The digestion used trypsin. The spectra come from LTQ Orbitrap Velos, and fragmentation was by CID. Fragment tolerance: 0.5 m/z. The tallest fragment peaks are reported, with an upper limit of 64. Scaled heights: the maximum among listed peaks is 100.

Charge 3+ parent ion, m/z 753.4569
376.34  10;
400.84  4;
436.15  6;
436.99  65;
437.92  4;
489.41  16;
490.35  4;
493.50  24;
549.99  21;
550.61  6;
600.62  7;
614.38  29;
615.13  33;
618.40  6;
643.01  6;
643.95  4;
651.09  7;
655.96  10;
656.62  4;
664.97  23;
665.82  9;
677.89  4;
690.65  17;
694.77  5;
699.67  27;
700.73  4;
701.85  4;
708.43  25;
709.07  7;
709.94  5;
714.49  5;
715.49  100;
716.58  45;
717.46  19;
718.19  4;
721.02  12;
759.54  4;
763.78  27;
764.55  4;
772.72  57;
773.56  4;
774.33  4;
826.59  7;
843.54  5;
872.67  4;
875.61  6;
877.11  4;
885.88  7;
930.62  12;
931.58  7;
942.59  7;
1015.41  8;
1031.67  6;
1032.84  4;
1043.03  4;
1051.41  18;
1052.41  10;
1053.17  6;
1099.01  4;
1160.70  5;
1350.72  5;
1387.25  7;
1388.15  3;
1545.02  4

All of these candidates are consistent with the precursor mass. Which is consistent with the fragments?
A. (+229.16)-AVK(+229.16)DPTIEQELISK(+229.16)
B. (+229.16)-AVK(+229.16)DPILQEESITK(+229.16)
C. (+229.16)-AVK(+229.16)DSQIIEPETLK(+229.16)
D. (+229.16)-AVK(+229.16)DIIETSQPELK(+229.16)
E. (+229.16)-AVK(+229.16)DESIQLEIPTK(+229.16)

D, peptide (+229.16)-AVK(+229.16)DIIETSQPELK(+229.16). The number of matched b and y ions is 6 for A, 5 for B, 7 for C, 19 for D and 5 for E.

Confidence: very strong, 99%
Assignments: y4 (715.49), b4++ (436.99), b10++ (772.72), y4 isotope (716.58), b7++ (614.38), b10-H2O++ (763.78), b9-H2O++ (699.67), b9++ (708.43), b5++ (493.50), b8++ (664.97), b6++ (549.99), y2 (489.41), y6 (930.62), y1 (376.34), b8-H2O++ (655.96), y5-NH3 (826.59), y6 isotope (931.58), y7 (1031.67), y3 (618.40), y5 (843.54), y8 (1160.70), y2 isotope (490.35), b4 (872.67), y7 isotope (1032.84)